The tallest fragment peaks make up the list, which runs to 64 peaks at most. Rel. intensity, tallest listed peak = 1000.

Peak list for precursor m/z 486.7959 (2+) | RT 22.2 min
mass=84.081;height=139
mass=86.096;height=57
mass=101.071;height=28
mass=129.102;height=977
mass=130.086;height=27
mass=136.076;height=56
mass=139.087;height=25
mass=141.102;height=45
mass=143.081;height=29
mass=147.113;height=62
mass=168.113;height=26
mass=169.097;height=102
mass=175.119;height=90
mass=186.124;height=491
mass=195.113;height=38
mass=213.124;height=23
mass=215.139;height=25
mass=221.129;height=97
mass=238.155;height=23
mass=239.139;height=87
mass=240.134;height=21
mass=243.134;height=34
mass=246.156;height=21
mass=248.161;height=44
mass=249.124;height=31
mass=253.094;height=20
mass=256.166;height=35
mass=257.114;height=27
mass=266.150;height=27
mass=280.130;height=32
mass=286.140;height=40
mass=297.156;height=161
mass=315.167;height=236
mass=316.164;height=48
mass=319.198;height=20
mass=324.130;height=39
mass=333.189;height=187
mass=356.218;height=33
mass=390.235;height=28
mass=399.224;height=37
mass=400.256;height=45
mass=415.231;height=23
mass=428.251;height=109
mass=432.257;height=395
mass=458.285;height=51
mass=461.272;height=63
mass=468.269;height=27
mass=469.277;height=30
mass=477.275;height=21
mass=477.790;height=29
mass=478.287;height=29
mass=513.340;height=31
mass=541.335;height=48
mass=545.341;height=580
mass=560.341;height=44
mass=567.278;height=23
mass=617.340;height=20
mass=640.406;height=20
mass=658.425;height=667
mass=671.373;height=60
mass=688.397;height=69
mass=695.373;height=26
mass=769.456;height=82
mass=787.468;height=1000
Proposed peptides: {"GKELLVSAR": "high, 99%"}
Modifications: none; Formula: C42H77N13O13; Error: +0.9 ppm; Bonds covered: 8 of 8; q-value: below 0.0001; Precursor neutral mass: 971.577 Da
Peak identities: 175.119: y1 +R | 246.156: y2 +A | 333.189: y3 +S | 432.257: y4 +V | 545.341: y5 +L | 658.425: y6 +L | 787.468: y7 +E | 458.285: y8²⁺ +K | 186.124: b2 +GK | 315.167: b3 +E | 428.251: b4 +L | 541.335: b5 +L | 640.406: b6 +V | 316.164: y3-NH3 | 415.231: y4-NH3 | 769.456: y7-H2O | 168.113: b2-H2O | 169.097: b2-NH3 | 297.156: b3-H2O | 400.256: a4 | 513.340: a5 | 477.790: parent-H2O²⁺ | 478.287: parent-NH3²⁺ | 215.139: internal-EL-CO | 243.134: internal-EL | 356.218: internal-ELL | 84.081: immonium K-NH3 | 86.096: immonium L/I

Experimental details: The origin of the sample is Prevotella intermedia ATCC 25611 = DSM 20706. Sample conditions: strain: ATCC 25611. Protein cleavage by trypsin. The instrument in this experiment was Orbitrap Fusion Lumos.